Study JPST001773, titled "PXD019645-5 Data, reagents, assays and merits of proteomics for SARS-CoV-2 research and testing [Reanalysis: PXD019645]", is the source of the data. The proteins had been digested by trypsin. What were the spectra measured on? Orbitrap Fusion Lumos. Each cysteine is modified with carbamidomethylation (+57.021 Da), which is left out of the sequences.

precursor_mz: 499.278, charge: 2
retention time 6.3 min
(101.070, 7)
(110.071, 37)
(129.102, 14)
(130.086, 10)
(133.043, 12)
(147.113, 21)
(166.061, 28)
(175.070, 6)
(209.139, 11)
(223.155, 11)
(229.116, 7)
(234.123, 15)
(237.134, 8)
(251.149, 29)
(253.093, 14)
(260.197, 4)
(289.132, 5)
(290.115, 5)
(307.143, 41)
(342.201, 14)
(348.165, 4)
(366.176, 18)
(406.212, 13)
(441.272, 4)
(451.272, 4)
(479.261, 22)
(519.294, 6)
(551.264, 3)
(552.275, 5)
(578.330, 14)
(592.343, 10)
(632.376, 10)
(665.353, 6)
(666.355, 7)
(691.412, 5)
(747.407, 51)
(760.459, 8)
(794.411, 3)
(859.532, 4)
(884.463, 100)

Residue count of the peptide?
8 residues.

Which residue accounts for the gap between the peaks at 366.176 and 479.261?
Observed difference: 113.085. Matching residue: leucine or isoleucine (L/I). Residue mass: 113.084.

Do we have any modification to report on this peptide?
No reportable modification.

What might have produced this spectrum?
- IHDLLVCK: 99%

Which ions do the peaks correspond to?
110.071 is imm(H), 129.102 is y1-H2O, 130.086 is y1-NH3, 133.043 is imm(C(cam)), 147.113 is y1, 223.155 is a2, 229.116 is internal-DL, 251.149 is b2, 253.093 is internal-HD, 289.132 is y2-H2O, 290.115 is y2-NH3, 307.143 is y2, 342.201 is internal-DLL, 348.165 is b3-H2O, 366.176 is b3, 406.212 is y3, 441.272 is internal-DLLV, 479.261 is b4, 519.294 is y4, 592.343 is b5, 632.376 is y5, 691.412 is b6, 747.407 is y6, 884.463 is y7

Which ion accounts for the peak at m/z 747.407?
The identity of the m/z 747.407 peak is y6: the last 6 residues (DLLVCK), charge 1+.